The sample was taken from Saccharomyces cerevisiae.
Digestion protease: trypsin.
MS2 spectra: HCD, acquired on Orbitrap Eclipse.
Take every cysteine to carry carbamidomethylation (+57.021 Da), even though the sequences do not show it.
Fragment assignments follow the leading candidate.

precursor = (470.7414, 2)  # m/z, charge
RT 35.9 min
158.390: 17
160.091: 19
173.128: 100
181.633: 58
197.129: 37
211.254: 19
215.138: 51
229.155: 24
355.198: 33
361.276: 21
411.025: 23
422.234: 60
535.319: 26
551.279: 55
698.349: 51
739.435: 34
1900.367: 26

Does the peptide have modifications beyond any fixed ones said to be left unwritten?
No modification to report.

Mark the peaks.
422.23: y3 +FQK
551.28: y4 +E
698.35: y5 +F
215.14: a2

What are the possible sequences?
ELFEFQK
How sure: probable